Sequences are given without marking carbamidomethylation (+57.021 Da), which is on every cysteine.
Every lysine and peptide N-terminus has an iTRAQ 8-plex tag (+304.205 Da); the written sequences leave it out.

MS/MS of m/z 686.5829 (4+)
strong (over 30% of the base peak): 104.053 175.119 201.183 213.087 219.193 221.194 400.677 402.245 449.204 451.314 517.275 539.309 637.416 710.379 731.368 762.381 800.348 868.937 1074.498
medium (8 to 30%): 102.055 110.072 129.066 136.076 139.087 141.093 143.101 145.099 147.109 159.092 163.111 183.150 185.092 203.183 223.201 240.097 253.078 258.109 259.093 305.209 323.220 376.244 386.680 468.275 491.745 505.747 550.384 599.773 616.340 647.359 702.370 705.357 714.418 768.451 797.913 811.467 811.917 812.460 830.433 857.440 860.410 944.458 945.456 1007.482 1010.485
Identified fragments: 175.119 y1; 402.245 y4; 517.275 y5; 616.340 y6; 731.368 y7; 860.410 y8; 1007.482 y9; 468.275 b1; 710.379 b4; 857.440 b5; 705.357 b10++; 762.381 b11++; 811.917 b12++; 868.937 b13++; 102.055 imm(E); 136.076 imm(Y)
Candidate: YGGQFPSRPDNVNFEDVDGVAR, 90%
Modifications: only the fixed ones | Elemental formula: C113[13C]7H179N34[15N]O39 | Theoretical neutral mass: 2742.3305 Da | Intensity explained: 29% | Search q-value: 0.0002 | Neutral mass: 2742.302 Da | Stretches of unproven order: G2-Q4, P6-D10, G19-A21

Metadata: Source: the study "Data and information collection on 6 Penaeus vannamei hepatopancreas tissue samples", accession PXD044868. Sample source (organism): Penaeus vannamei. Proteins were digested with trypsin. Source instrument: Q Exactive HF.